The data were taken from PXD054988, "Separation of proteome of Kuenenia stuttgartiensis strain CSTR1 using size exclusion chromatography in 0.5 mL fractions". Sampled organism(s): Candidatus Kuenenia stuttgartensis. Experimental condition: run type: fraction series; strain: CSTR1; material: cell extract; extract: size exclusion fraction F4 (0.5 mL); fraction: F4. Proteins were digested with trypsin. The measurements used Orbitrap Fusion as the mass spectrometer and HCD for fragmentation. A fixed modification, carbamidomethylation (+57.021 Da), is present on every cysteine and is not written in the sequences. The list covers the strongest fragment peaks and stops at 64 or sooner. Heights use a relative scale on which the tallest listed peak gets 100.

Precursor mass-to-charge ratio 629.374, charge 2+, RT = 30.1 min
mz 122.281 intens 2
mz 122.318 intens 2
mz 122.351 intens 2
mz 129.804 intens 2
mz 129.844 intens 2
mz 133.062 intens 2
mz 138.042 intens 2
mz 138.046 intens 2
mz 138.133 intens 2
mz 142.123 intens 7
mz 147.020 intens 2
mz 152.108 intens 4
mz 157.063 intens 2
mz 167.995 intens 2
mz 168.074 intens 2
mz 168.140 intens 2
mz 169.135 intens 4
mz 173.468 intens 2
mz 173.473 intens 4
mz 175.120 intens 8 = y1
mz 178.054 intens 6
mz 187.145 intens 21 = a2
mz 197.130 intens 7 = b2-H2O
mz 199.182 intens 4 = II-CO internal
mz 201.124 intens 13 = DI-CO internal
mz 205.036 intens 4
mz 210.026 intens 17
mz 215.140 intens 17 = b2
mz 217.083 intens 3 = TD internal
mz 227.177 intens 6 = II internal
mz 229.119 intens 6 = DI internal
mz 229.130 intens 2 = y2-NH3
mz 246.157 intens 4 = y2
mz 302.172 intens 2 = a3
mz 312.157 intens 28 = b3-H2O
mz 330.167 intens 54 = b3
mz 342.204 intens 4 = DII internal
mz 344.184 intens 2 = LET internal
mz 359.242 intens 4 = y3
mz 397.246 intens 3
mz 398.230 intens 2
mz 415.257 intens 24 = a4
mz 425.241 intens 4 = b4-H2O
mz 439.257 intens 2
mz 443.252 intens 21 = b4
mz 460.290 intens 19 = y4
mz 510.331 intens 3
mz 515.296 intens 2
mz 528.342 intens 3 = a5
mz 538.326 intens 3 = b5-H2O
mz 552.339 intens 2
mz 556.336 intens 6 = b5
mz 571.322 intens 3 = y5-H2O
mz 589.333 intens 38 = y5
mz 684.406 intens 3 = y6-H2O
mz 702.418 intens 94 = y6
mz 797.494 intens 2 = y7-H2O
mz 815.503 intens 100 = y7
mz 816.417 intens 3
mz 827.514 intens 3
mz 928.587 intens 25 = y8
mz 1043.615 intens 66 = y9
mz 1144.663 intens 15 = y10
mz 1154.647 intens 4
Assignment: LTDIILETIAR
Match confidence: confident
Formula: C56H100N14O18 | Calculated mass: 1256.7340 Da | Intensity explained: 87% | Backbone bonds with an ion: 10 of 10 | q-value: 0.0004 | Measured neutral mass: 1256.733 Da | Stretches of unproven order: none